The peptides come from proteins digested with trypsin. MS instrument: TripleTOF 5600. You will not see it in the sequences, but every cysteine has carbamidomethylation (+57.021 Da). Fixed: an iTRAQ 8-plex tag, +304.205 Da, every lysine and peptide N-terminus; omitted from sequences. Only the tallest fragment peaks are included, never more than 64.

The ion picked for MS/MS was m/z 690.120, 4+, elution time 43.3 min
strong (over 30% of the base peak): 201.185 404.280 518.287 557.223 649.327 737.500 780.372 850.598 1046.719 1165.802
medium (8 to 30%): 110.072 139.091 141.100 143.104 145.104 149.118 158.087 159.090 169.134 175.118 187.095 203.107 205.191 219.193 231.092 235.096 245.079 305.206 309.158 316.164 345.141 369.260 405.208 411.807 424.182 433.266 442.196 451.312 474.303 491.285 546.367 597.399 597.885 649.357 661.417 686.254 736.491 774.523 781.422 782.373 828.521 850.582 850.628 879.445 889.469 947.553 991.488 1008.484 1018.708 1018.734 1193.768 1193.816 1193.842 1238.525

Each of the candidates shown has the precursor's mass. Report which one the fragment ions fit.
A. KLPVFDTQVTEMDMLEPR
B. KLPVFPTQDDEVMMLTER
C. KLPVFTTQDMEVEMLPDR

The answer is KLPVFPTQDDEVMMLTER, option B. Matched b and y ions per candidate: 7 for A, 15 for B and 8 for C.

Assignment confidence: 99%
Peaks accounted for: [(175.12, "y1 +R"), (405.21, "y3 +TE"), (203.11, "y3(2+)"), (518.29, "y4 +L"), (649.33, "y5 +M"), (780.37, "y6 +M"), (879.45, "y7 +V"), (1008.48, "y8 +E"), (1238.53, "y10 +DD"), (737.50, "b1 +K"), (369.26, "b1(2+)"), (850.60, "b2 +L"), (1046.72, "b4 +PV"), (1193.77, "b5 +F"), (597.40, "b5(2+)"), (316.16, "y5-18(2+)"), (345.14, "internal-TQD"), (557.22, "internal-PTQDD")]